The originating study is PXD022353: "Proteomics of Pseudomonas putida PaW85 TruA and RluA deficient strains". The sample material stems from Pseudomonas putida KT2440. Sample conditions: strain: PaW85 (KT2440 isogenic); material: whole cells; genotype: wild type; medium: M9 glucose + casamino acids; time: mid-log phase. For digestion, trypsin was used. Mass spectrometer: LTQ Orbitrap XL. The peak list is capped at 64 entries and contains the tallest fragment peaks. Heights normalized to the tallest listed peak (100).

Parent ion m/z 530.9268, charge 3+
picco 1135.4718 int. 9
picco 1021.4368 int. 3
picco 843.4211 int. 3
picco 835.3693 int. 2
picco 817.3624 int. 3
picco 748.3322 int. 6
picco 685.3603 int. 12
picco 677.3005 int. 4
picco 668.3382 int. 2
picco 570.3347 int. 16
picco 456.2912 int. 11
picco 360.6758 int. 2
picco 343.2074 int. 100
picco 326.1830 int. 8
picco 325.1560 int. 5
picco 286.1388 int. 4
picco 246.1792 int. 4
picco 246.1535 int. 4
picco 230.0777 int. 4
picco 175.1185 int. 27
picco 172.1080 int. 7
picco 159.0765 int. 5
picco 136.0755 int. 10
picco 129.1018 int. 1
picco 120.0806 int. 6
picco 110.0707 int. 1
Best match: YTHQFASADNIPAR 99%
PTMs: none
Precursor error: -0.1 ppm
Share of listed intensity explained: 94%
Bond coverage: 9 of 13
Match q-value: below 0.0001
Taxon: Pseudomonas putida
Observed mass: 1589.759 Da
Residues the ladder does not order: Y1-F5
Interpreted peaks:
m/z 175.12: y1+
m/z 246.15: y2+
m/z 343.21: y3+
m/z 172.11: y3++
m/z 456.29: y4+
m/z 570.33: y5+
m/z 685.36: y6+
m/z 843.42: y8+
m/z 677.30: b5+
m/z 748.33: b6+
m/z 835.37: b7+
m/z 1021.44: b9+
m/z 1135.47: b10+
m/z 326.18: y3-NH3+
m/z 668.34: y6-NH3+
m/z 817.36: b7-H2O+
m/z 159.08: internal-AS
m/z 230.08: internal-DN
m/z 110.07: Imm-H
m/z 120.08: Imm-F
m/z 136.08: Imm-Y